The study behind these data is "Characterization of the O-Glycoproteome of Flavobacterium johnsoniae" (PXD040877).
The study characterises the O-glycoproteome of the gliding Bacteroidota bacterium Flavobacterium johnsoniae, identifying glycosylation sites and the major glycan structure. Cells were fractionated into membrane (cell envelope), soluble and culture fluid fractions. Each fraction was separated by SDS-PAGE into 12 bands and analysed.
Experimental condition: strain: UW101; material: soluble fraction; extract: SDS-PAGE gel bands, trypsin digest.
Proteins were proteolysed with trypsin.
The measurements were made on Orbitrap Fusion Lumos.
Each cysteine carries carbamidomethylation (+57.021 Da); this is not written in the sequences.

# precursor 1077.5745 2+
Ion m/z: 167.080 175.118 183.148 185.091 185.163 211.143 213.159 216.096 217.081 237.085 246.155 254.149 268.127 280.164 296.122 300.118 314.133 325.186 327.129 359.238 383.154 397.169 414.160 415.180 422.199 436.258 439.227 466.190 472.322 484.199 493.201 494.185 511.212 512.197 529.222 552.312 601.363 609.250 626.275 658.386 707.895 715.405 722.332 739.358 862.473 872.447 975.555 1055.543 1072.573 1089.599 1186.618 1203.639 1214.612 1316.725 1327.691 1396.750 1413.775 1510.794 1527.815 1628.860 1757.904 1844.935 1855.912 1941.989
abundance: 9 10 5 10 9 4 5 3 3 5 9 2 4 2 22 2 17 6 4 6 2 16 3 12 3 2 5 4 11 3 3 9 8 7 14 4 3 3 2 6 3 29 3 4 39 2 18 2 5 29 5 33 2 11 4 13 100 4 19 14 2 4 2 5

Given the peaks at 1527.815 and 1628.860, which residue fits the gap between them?
For a gap of 101.045, the match is threonine (T), with residue mass 101.048.

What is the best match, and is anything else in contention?
VLPSETNPLNNLFGGELLAR (99%)

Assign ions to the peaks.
{"175.118": "y1", "246.155": "y2", "359.238": "y3", "472.322": "y4", "601.363": "y5", "658.386": "y6", "715.405": "y7", "862.473": "y8", "975.555": "y9", "1089.599": "y10", "1203.639": "y11", "1316.725": "y12", "1413.775": "y13", "1527.815": "y14", "1628.860": "y15", "1757.904": "y16", "1844.935": "y17", "1941.989": "y18", "213.159": "b2", "1072.573": "y10-NH3", "1186.618": "y11-NH3", "1396.750": "y13-NH3", "1510.794": "y14-NH3", "185.163": "a2", "167.080": "internal-PS-H2O", "183.148": "internal-LP-CO", "185.091": "internal-PS", "211.143": "internal-LP", "216.096": "internal-TN", "217.081": "internal-SE", "296.122": "internal-PSE-H2O", "314.133": "internal-PSE", "325.186": "internal-NPL", "415.180": "internal-PSET", "439.227": "internal-NPLN", "529.222": "internal-PSETN", "552.312": "internal-PLNNL", "626.275": "internal-PSETNP"}